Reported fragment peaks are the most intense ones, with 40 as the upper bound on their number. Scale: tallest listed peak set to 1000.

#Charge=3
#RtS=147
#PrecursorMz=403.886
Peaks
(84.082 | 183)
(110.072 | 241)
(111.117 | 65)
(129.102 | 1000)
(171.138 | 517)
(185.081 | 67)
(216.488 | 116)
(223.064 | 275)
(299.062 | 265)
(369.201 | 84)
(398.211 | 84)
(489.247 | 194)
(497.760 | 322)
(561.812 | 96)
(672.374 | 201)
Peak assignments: y9(2+) = 497.760, immonium H = 110.072, y6 = 672.374, y9-NH3(2+) = 489.247, immonium K-NH3 = 84.082, y10(2+) = 561.812, precursor-NH3(3+) = 398.211
Possible identities:
  SKANHGKRPNT (prob. 0.90)
Modifications: none
Formula: C49H84N20O16
Share of listed intensity explained: 36%
Protein's organism: Frankia alni

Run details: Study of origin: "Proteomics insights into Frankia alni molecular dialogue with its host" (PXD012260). Organism of origin: Frankia alni ACN14a. Conditions of this sample: strain: ACN14a. Peptides were generated by digestion with trypsin. Acquisition was done on Q Exactive.